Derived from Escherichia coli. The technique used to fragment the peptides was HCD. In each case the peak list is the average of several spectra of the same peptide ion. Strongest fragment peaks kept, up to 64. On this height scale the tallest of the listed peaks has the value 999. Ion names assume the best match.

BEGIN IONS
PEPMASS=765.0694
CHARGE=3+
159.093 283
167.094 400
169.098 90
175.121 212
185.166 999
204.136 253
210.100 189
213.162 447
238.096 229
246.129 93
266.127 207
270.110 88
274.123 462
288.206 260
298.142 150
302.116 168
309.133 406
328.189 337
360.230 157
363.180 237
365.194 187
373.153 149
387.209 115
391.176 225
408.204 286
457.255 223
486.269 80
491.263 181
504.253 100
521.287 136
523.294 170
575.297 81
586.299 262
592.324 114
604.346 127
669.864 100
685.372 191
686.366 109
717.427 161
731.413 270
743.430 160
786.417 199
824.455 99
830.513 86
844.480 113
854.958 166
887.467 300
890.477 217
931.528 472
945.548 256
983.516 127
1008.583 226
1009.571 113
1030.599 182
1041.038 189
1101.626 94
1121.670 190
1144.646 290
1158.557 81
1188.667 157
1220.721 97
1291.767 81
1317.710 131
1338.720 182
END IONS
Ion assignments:
- 175.121: y1
- 288.206: y2
- 731.413: y6
- 931.528: y8
- 1030.599: y9
- 1144.646: y10
- 1338.720: y11
- 669.864: y11++
- 854.958: y15++
- 890.477: y16++
- 983.516: y17++
- 1041.038: y18++
- 213.162: b2
- 328.189: b3
- 575.297: b10++
- 185.166: a2
- 365.194: int GLH[Carbamidomethyl]
- 373.153: int DWA
- 408.204: int H[Carbamidomethyl]NV
- 521.287: int LH[Carbamidomethyl]NV
- 159.093: immonium W
Top hit: VLDWAAEGLH[Carbamidomethyl]NVSISQVELR (confident)
PTMs: carbamidomethylation on H10 | Elemental formula: C101H161N29O32 | Backbone bonds with an ion: 11 of 19 | Source protein: Ribonucleoside-diphosphate reductase 1 subunit alpha (nrdA, P00452) | Protein's organism: Escherichia coli | Stretches of unproven order: V1-L2, A6-L9, S13-I14, S15-E18